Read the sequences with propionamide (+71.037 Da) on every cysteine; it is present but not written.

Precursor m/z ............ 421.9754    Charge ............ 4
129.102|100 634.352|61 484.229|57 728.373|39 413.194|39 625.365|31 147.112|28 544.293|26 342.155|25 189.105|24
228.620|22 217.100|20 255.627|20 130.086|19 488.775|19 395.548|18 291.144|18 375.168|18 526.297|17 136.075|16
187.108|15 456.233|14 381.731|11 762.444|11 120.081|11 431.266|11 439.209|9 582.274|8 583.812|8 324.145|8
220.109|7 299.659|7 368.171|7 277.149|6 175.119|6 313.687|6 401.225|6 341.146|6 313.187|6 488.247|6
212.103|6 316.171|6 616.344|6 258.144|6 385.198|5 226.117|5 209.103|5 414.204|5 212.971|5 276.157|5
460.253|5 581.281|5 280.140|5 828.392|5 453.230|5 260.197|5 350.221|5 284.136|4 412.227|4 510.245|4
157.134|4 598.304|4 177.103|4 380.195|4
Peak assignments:
129.10 → y1-H2O
634.35 → y5
484.23 → b5
413.19 → b4
147.11 → y1
544.29 → y9-NH3++
342.16 → b3
130.09 → y1-NH3
488.78 → y8++
291.14 → b6++
375.17 → internal PNY
136.08 → Imm-Y
456.23 → a5
381.73 → y6++
762.44 → y6
120.08 → Imm-F
431.27 → y7++
324.15 → b3-H2O
401.23 → y10+++
341.15 → internal PQD
488.25 → internal PNYL
212.10 → internal PN
385.20 → a4
226.12 → internal PQ
209.10 → internal HA
581.28 → b6
280.14 → internal HAA
260.20 → y2
177.10 → a2
Likeliest peptide: GFHAAPQDVKPNYLK
Posterior probability: 99%
PTMs: none | Chemical formula: C78H117N21O21 | Theoretical neutral mass: 1683.8733 Da | Precursor error: -0.5 ppm | Intensity explained: 61% | Cleavages seen: 10 of 14 | Protein match: MMS19 nucleotide excision repair protein homolog (MMS19, E1BP36) | Taxon: Bos taurus | Neutral mass: 1683.872 Da

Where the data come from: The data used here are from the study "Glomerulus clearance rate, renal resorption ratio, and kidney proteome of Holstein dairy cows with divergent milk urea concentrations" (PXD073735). The sample is from Bos taurus. Sample conditions: strain: German Holstein; material: kidney cortex and medulla; medium: total mixed ration, 15% crude protein. Cleavage enzyme: trypsin. Analysis was carried out on Q Exactive HF.